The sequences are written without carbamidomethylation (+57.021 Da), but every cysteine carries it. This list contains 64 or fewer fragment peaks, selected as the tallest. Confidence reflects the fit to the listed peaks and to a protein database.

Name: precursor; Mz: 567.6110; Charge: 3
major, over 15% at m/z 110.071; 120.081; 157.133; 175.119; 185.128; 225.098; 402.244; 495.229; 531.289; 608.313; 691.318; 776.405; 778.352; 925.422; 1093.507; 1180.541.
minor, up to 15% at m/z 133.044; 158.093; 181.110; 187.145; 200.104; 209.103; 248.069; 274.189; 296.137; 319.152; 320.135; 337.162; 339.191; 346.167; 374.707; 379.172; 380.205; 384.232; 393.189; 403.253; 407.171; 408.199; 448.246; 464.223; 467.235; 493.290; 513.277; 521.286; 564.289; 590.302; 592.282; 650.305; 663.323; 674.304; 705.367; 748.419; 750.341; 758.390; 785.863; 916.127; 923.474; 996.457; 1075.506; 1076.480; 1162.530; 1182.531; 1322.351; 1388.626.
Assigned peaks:
175.119,y1 +R
274.189,y2 +V
402.244,y3 +Q
531.289,y4 +E
691.318,y5 +C
346.167,y5^2+
778.352,y6 +S
925.422,y7 +F
996.457,y8 +A
1093.507,y9 +P
1180.541,y10 +S
1388.626,y12 +AH
185.128,b2 +IA
521.286,b5 +QAH
608.313,b6 +S
705.367,b7 +P
776.405,b8 +A
923.474,b9 +F
158.093,y1-NH3
513.277,y4-H2O
337.162,y5-H2O^2+
1075.506,y9-H2O
1076.480,y9-NH3
1162.530,y10-H2O
750.341,y13-NH3^2+
785.863,y14-NH3^2+
590.302,b6-H2O
758.390,b8-H2O
157.133,a2
493.290,a5
181.110,internal AH-CO
200.104,internal AQ
209.103,internal AH
225.098,internal HS
248.069,internal SC
296.137,internal AHS
393.189,internal AHSP
408.199,internal AQAH
110.071,imm. H
120.081,imm. F
133.044,imm. C(cam)
Call: IAQAHSPAFSCEQVR
Chance of being right: 99%
Other possibilities: none
Chemical formula: C72H113N23O23S
Precursor mass error: +0.7 ppm
Intensity explained: 85%
Bonds covered: 12 of 14
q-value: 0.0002
From protein: Monocyte differentiation antigen CD14 (CD14, P08571)
Location: 177-191
Protein's organism: Homo sapiens
Measured neutral mass: 1699.811 Da
Specificity: one end was not made by the enzyme
Order not fixed by the main ion series: I1-A2, A4-H5

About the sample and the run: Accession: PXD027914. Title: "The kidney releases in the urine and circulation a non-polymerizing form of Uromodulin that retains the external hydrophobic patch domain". The biological source of the sample is Homo sapiens. Sample details: material: urine; method: Orbitrap Exploris 480, FAIMS 3 compensation voltages, 180 min gradient. Digestion enzyme: trypsin. Fragmentation method: HCD.